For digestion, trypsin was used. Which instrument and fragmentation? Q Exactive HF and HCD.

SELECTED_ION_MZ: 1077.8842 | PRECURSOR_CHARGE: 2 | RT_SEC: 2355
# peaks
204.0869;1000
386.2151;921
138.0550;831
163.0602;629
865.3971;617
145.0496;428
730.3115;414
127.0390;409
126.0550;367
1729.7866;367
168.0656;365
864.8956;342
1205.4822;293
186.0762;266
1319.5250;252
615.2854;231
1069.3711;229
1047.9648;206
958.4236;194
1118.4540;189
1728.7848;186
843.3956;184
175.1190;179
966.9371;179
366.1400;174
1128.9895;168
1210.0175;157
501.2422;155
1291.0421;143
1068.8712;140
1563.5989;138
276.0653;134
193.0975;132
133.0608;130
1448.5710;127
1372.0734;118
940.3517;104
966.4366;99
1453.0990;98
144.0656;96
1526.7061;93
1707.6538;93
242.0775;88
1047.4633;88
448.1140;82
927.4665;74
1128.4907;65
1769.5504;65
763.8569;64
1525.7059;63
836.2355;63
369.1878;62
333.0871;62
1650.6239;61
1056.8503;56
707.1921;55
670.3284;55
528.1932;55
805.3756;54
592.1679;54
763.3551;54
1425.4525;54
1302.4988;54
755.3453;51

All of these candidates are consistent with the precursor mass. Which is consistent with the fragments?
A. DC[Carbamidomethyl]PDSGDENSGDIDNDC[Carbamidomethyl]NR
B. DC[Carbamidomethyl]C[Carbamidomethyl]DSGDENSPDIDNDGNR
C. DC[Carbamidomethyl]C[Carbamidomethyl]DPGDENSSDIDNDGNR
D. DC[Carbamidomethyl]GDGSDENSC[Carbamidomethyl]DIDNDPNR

Option D: DC[Carbamidomethyl]GDGSDENSC[Carbamidomethyl]DIDNDPNR.

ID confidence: 99%
Annotated peaks:
y1 175.1190
b2 276.0653
b3 333.0871
y3-NH3 369.1878
y3 386.2151
b4 448.1140
y4 501.2422
b6 592.1679
y5 615.2854
b7 707.1921
y6 730.3115
b8 836.2355
y7 843.3956
y17(2+) 940.3517
y8 958.4236
parent-H2O(2+) 1068.8712
parent-NH3(2+) 1069.3711
y9 1118.4540
y10 1205.4822
y11-NH3 1302.4988
y11 1319.5250
b13 1425.4525
y12 1448.5710
y13 1563.5989
y14 1650.6239
y15 1707.6538
b16 1769.5504